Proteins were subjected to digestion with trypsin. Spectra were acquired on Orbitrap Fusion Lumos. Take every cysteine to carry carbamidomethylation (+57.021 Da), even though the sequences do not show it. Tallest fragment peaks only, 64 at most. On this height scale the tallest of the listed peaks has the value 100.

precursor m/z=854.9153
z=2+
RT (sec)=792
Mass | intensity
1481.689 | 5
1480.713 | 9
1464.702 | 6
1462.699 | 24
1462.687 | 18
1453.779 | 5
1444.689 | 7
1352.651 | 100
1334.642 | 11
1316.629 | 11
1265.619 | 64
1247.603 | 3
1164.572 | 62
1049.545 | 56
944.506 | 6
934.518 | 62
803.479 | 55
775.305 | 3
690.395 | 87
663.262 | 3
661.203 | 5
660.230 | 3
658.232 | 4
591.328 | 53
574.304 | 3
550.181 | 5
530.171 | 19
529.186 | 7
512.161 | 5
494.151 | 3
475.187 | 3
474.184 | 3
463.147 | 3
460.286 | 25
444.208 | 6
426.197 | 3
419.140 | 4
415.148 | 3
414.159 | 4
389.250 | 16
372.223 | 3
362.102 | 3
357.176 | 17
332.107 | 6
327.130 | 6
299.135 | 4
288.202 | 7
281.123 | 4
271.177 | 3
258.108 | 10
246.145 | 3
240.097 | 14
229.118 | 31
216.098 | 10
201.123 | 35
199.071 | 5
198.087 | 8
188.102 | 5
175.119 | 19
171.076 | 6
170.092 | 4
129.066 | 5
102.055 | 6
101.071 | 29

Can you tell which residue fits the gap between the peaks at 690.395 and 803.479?
A residue mass of 113.084, that of leucine or isoleucine (L/I), matches the observed gap of 113.084.

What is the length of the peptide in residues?
Its length is 15 residues.

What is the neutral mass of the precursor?
In daltons, 1707.816, from (m/z − 1.00728) × 2.

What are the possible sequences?
VEQSTDDMIVMATLR 0.99

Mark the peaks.
175.119 (y1), 288.202 (y2), 389.250 (y3), 460.286 (y4), 591.328 (y5), 690.395 (y6), 803.479 (y7), 934.518 (y8), 1049.545 (y9), 1164.572 (y10), 1265.619 (y11), 1352.651 (y12), 1480.713 (y13), 229.118 (b2), 357.176 (b3), 444.208 (b4), 775.305 (b7), 271.177 (y2-NH3), 372.223 (y3-NH3), 574.304 (y5-NH3), 1247.603 (y11-H2O), 1334.642 (y12-H2O), 1462.699 (y13-H2O), 426.197 (b4-H2O), 201.123 (a2), 188.102 (int. QS-CO), 198.087 (int. QS-H2O), 216.098 (int. QS), 240.097 (int. EQ-H2O), 258.108 (int. EQ), 332.107 (int. TDD), 362.102 (int. DDM), 419.140 (int. STDD), 463.147 (int. TDDM), 475.187 (int. DDMI), 101.071 (Q immonium), 102.055 (E immonium)